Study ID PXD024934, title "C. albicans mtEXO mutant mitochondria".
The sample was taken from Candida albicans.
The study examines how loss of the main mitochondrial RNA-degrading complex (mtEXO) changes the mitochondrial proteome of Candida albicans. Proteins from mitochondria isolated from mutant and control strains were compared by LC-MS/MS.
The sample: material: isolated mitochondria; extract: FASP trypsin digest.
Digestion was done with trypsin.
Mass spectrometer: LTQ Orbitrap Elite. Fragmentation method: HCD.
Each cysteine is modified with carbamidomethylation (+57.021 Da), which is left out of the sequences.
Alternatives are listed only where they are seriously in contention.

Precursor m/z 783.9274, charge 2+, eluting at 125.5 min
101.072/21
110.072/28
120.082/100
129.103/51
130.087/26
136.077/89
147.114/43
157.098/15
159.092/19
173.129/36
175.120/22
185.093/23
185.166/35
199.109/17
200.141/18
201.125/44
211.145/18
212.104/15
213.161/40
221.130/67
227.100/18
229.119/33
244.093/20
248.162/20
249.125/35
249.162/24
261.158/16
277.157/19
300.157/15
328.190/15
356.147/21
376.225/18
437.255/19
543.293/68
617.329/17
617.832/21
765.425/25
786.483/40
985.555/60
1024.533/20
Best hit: VLYLTFMGVPNANK
Assignment confidence: 0.90
Modified residues: none | Chemical formula: C73H115N17O19S | Error: +8.1 ppm | Explained intensity: 39% | Source protein: NADH-ubiquinone oxidoreductase chain 5 (NAD5, Q9B8C9) | Residues: 384-397 | Protein's organism: Candida albicans | Observed mass: 1565.840 Da
Peaks accounted for:
101.072/21 [?]
110.072/28 [?]
120.082/100 [immonium F]
129.103/51 [y(1)-H2O]
130.087/26 [y(1)-NH3]
136.077/89 [immonium Y]
147.114/43 [y(1)]
157.098/15 [?]
159.092/19 [?]
173.129/36 [?]
175.120/22 [?]
185.093/23 [?]
185.166/35 [a(2)]
199.109/17 [?]
200.141/18 [?]
201.125/44 [?]
211.145/18 [?]
212.104/15 [?]
213.161/40 [b(2)]
221.130/67 [?]
227.100/18 [?]
229.119/33 [?]
244.093/20 [?]
248.162/20 [?]
249.125/35 [?]
249.162/24 [?]
261.158/16 [y(2)]
277.157/19 [?]
300.157/15 [?]
328.190/15 [?]
356.147/21 [?]
376.225/18 [b(3)]
437.255/19 [?]
543.293/68 [y(5)]
617.329/17 [?]
617.832/21 [?]
765.425/25 [?]
786.483/40 [?]
985.555/60 [?]
1024.533/20 [?]